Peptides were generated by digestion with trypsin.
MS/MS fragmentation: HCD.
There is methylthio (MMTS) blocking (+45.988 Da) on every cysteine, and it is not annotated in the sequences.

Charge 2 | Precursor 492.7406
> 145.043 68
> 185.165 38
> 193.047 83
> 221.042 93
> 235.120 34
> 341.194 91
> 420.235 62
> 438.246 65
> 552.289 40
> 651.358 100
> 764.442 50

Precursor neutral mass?
983.467 Da, which is the difference m/z − 1.00728 multiplied by 2.

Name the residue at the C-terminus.
Lysine, written K.

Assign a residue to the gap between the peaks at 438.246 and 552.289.
A residue mass of 114.043, that of asparagine (N), matches the observed gap of 114.043.

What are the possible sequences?
CAIVNPHGK
Conf.: almost certain, 99%
Alternatives: -

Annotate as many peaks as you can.
193.047 a2; 221.042 b2; 235.120 PH internal; 341.194 y3; 420.235 y4-H2O; 438.246 y4; 552.289 y5; 651.358 y6; 764.442 y7

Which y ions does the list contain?
y3, y4, y5, y6 and y7.

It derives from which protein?
Disorganized muscle protein 1 (dim-1, Q18066, Caenorhabditis elegans), residues 399 to 407.